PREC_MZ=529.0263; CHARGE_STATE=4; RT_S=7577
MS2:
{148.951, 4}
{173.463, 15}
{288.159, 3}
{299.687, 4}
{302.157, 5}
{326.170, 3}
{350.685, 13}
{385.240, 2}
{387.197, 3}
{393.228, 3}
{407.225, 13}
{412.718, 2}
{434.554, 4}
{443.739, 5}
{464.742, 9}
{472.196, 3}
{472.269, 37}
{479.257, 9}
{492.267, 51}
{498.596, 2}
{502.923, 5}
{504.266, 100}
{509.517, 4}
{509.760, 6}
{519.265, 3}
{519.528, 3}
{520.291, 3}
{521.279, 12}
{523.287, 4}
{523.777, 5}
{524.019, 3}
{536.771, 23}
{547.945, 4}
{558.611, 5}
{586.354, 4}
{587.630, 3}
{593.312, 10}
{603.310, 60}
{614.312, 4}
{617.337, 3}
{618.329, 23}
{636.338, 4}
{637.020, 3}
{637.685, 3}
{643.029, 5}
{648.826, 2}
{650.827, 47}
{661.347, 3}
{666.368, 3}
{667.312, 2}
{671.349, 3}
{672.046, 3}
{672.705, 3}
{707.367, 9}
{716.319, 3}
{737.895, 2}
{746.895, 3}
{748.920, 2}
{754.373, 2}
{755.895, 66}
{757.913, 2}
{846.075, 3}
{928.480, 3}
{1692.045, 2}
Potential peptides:
- RMLAMPLDLDALSPEERR (prob. 0.99)
Modifications: none
Calculated monoisotopic mass: 2112.0820 Da
Cleavages seen: 9 of 17
Protein: Large ribosomal subunit protein mL55 (Mrpl55, Q9CZ83)
Position in protein: 72-89
Organism: Mus musculus
Order not fixed by the main ion series: R1-A4, S13-R18
Fragment assignments: {"b5^2": 302.157, "int. PLD": 326.170, "b6^2": 350.685, "y6^2": 387.197, "b7^2": 407.225, "y7^2": 443.739, "b8^2": 464.742, "b4": 472.269, "y8^2": 479.257, "y13^3": 504.266, "b9^2": 521.279, "y9^2": 536.771, "y14^3": 547.945, "y10^2": 593.312, "b5": 603.310, "b11^2": 614.312, "y11^2": 650.827, "y12^2": 707.367, "y13-H2O^2": 746.895, "y13^2": 755.895, "b8": 928.480}

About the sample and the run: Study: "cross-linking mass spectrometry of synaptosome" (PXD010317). The sample was sourced from Mus musculus. Conditions of this sample: run type: fraction series; strain: C57BL/6; material: hippocampus; extract: synaptosome fraction; treatment: DSSO cross-linking; fraction: SCX fraction 19. Proteolysis was carried out with trypsin. These are CID spectra acquired on LTQ Orbitrap Elite.